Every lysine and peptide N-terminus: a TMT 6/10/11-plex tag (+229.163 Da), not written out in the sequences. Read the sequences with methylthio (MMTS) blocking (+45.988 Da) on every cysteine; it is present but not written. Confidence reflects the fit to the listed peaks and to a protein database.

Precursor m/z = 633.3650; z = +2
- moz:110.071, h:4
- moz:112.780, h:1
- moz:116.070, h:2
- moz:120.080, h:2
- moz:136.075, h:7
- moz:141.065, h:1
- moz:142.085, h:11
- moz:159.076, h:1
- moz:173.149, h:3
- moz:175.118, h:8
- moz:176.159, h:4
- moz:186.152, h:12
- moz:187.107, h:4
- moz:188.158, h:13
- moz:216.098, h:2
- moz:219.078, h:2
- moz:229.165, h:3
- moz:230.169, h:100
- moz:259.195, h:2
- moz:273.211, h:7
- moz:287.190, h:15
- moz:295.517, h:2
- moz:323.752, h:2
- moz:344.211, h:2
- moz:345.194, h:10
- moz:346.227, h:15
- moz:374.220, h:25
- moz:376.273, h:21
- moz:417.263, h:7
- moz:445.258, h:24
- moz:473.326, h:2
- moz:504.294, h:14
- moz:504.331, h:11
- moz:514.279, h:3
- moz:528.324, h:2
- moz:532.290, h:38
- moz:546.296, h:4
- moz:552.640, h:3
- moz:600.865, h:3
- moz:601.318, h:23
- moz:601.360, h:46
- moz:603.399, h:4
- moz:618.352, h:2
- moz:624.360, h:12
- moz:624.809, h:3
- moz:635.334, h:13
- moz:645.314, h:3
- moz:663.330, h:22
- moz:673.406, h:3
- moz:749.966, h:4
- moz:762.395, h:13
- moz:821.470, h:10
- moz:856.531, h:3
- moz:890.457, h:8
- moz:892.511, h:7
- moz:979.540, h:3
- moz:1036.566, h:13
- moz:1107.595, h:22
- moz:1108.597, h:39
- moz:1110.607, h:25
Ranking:
* GSASMVQK (99%)
PTMs: only the fixed ones | Monoisotopic mass: 1264.7215 Da | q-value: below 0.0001
Peaks accounted for:
- moz:110.071, h:4, label:unassigned
- moz:112.780, h:1, label:unassigned
- moz:116.070, h:2, label:unassigned
- moz:120.080, h:2, label:unassigned
- moz:136.075, h:7, label:unassigned
- moz:141.065, h:1, label:unassigned
- moz:142.085, h:11, label:unassigned
- moz:159.076, h:1, label:unassigned
- moz:173.149, h:3, label:unassigned
- moz:175.118, h:8, label:unassigned
- moz:176.159, h:4, label:unassigned
- moz:186.152, h:12, label:unassigned
- moz:187.107, h:4, label:unassigned
- moz:188.158, h:13, label:unassigned
- moz:216.098, h:2, label:unassigned
- moz:219.078, h:2, label:unassigned
- moz:229.165, h:3, label:unassigned
- moz:230.169, h:100, label:intact tag
- moz:259.195, h:2, label:a1
- moz:273.211, h:7, label:unassigned
- moz:287.190, h:15, label:b1
- moz:295.517, h:2, label:unassigned
- moz:323.752, h:2, label:unassigned
- moz:344.211, h:2, label:unassigned
- moz:345.194, h:10, label:unassigned
- moz:346.227, h:15, label:a2
- moz:374.220, h:25, label:b2
- moz:376.273, h:21, label:y1
- moz:417.263, h:7, label:a3
- moz:445.258, h:24, label:b3
- moz:473.326, h:2, label:unassigned
- moz:504.294, h:14, label:a4
- moz:504.331, h:11, label:y2
- moz:514.279, h:3, label:b4-H2O
- moz:528.324, h:2, label:unassigned
- moz:532.290, h:38, label:b4
- moz:546.296, h:4, label:unassigned
- moz:552.640, h:3, label:unassigned
- moz:600.865, h:3, label:unassigned
- moz:601.318, h:23, label:unassigned
- moz:601.360, h:46, label:unassigned
- moz:603.399, h:4, label:y3
- moz:618.352, h:2, label:unassigned
- moz:624.360, h:12, label:prec-H2O 2+
- moz:624.809, h:3, label:unassigned
- moz:635.334, h:13, label:a5
- moz:645.314, h:3, label:b5-H2O
- moz:663.330, h:22, label:b5
- moz:673.406, h:3, label:unassigned
- moz:749.966, h:4, label:unassigned
- moz:762.395, h:13, label:b6
- moz:821.470, h:10, label:y5
- moz:856.531, h:3, label:unassigned
- moz:890.457, h:8, label:b7
- moz:892.511, h:7, label:y6
- moz:979.540, h:3, label:y7
- moz:1036.566, h:13, label:unassigned
- moz:1107.595, h:22, label:unassigned
- moz:1108.597, h:39, label:unassigned
- moz:1110.607, h:25, label:unassigned

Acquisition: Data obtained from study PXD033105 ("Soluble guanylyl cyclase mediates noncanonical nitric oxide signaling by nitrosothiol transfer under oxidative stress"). The study covers Mus musculus and Rattus norvegicus. Proteolysis: trypsin. These spectra were measured on Q Exactive HF.